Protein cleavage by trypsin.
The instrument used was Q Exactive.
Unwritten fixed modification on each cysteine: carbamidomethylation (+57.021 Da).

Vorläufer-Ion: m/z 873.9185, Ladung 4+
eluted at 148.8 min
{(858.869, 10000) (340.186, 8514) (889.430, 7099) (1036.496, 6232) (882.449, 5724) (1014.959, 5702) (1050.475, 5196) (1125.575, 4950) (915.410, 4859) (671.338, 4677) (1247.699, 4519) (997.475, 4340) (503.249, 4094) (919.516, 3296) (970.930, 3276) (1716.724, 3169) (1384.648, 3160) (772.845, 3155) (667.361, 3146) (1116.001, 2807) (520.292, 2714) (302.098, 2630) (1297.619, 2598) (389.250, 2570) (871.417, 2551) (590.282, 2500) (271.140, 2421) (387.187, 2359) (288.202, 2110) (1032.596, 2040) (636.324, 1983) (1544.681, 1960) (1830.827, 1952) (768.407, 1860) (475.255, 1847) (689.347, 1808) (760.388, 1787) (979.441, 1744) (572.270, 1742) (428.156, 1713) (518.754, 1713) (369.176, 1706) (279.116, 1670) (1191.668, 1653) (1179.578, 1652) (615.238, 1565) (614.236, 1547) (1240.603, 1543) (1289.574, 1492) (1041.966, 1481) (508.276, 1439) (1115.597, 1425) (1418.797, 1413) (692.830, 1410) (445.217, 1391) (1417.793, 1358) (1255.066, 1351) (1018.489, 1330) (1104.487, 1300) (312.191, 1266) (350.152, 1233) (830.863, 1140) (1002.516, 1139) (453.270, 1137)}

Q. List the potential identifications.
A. LIPEIYSVAEFMAAQLGDCSGDKDNTFMTLR
Match probability: 0.99

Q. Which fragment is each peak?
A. 288.202 = y_2, 389.250 = y_3, 520.292 = y_4, 667.361 = y_5, 768.407 = y_6, 882.449 = y_7, 997.475 = y_8, 1125.575 = y_9, 1240.603 = y_10, 1297.619 = y_11, 1384.648 = y_12, 692.830 = y_12^2+, 1544.681 = y_13, 772.845 = y_13^2+, 1716.724 = y_15, 858.869 = y_15^2+, 915.410 = y_16^2+, 979.441 = y_17^2+, 1014.959 = y_18^2+, 1050.475 = y_19^2+, 1116.001 = y_20^2+, 1289.574 = y_23^2+, 453.270 = b_4, 1115.597 = b_10, 970.930 = y_17-NH3^2+, 1041.966 = y_19-NH3^2+, 271.140 = internal AAQ, 279.116 = internal FM, 340.186 = internal IPE, 350.152 = internal FMA, 387.187 = internal SVAE, 503.249 = internal PEIY, 590.282 = internal PEIYS, 689.347 = internal PEIYSV